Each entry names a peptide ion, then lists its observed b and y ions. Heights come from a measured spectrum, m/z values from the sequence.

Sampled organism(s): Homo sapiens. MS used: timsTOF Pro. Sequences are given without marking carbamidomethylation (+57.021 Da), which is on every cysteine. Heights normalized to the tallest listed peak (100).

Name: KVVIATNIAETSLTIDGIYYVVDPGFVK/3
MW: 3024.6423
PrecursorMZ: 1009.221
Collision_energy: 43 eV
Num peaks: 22
440.3231 51 b4
511.3603 40 b5
512.2791 67 y9(2+)
520.3110 100 b10(2+)
547.3239 51 y5
662.3508 32 y6
721.4167 41 b14(2+)
726.4509 31 b7
761.4192 61 y7
839.5349 54 b8
860.4876 18 y8
863.9829 54 b17(2+)
920.5250 90 b18(2+)
1023.5510 32 y9
1039.6146 12 b10
1083.5883 30 b20(2+)
1186.6143 30 y10
1227.6943 36 b12
1299.6984 29 y11
1356.7198 51 y12
1399.7467 6 y26(2+)
1471.7467 13 y13

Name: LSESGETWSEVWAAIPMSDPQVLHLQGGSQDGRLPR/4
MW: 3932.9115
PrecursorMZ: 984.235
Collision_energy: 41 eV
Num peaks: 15
417.1980 31 b4
598.3784 68 y5
603.2620 19 b6
704.3098 90 b7
710.8738 94 y13(2+)
767.4159 9 y14(2+)
929.5057 69 y17(2+)
985.5174 74 y9
1096.0554 85 y20(2+)
1106.4636 11 b10
1144.5819 100 y21(2+)
1201.1239 50 y22(2+)
1205.5321 42 b11
1236.6425 78 y23(2+)
1646.7697 32 b15

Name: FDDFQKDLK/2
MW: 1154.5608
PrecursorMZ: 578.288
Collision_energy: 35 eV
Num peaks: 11
263.1026 65 b2
375.2238 59 y3
378.1296 54 b3
503.3188 56 y4
525.1980 41 b4
631.3774 28 y5
653.2566 60 b5
778.4457 36 y6
893.4727 100 y7
896.3785 52 b7
1008.4996 63 y8

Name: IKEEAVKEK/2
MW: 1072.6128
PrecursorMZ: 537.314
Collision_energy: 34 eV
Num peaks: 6
404.2504 100 y3
503.3188 72 y4
670.3770 34 b6
703.3985 55 y6
832.4411 50 y7
960.5360 63 y8